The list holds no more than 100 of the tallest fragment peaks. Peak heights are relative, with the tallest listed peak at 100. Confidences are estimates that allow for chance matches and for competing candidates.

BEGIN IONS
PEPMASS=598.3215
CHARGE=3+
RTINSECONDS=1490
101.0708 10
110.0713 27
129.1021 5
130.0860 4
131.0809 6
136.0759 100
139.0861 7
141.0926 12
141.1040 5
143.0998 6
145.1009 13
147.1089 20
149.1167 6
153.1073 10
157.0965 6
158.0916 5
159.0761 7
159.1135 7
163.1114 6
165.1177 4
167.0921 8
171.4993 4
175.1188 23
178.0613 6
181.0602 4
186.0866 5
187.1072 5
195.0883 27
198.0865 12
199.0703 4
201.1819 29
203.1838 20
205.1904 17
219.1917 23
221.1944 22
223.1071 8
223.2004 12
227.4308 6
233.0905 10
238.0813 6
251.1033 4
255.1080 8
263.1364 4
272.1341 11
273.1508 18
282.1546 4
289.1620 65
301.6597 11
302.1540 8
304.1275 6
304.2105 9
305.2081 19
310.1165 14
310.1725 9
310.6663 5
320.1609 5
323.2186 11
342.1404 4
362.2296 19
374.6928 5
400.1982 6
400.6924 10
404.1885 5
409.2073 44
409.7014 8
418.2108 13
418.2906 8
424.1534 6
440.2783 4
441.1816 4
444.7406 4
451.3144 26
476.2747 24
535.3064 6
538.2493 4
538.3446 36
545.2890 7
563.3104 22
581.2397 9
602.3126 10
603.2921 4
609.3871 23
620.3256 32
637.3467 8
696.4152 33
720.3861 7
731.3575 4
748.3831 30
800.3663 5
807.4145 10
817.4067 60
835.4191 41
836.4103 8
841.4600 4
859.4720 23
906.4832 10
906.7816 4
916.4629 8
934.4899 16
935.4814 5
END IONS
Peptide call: (itraq8)-GNSGQSVYSASK(itraq8) - 99%
Modifications: an iTRAQ 8-plex tag on the N-terminus and an iTRAQ 8-plex tag on K12
Precursor mass error: -8.3 ppm
Intensity explained: 43%
Cleavages seen: 11 of 11
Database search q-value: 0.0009
Observed mass: 1791.943 Da
Residues the ladder does not order: none
Peaks accounted for:
  101.0708 Imm-Q
  136.0759 Imm-Y
  305.2081 whole tag
  362.2296 b1
  451.3144 y1
  476.2747 b2
  535.3064 a3
  538.3446 y2
  545.2890 b3-H2O
  563.3104 b3
  602.3126 b4-H2O
  603.2921 b4-NH3
  609.3871 y3
  620.3256 b4
  696.4152 y4
  720.3861 a5
  731.3575 b5-NH3
  748.3831 b5
  817.4067 b6-H2O
  835.4191 b6
  841.4600 y5-H2O
  859.4720 y5
  906.4832 a7
  916.4629 b7-H2O
  934.4899 b7

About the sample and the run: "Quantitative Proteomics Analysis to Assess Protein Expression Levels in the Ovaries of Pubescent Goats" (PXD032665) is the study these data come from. Source species: Capra hircus. The sample was digested using trypsin. These spectra were measured on Q Exactive HF.